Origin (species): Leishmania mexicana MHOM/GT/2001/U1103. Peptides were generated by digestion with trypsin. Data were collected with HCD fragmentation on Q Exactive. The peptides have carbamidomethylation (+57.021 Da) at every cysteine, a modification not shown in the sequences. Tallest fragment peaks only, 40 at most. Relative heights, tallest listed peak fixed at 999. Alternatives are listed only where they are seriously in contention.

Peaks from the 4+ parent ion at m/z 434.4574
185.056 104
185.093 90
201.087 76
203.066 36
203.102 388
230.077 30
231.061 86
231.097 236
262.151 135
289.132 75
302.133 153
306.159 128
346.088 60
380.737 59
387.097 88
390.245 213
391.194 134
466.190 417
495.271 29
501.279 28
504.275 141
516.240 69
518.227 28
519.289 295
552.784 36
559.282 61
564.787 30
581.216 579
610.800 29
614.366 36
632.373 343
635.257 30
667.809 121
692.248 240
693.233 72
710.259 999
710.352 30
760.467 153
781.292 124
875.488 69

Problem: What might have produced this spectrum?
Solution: TEAVDDDNDKIESRK
ID confidence: firm, 99%

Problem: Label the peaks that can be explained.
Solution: 203.102 a2, 231.097 b2, 302.133 b3, 346.088 internal DDD, 380.737 y6^2, 390.245 y3, 495.271 y8^2, 501.279 y4-18, 519.289 y4, 552.784 y9^2, 614.366 y5-18, 632.373 y5, 667.809 y11^2, 760.467 y6, 875.488 y7

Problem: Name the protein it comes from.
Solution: BRCT domain-containing protein (LMXM_34_4810, E9B709), residues 231 to 245.

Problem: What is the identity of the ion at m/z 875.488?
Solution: The m/z 875.488 peak is y7, meaning the last 7 residues (DKIESRK), charge 1+.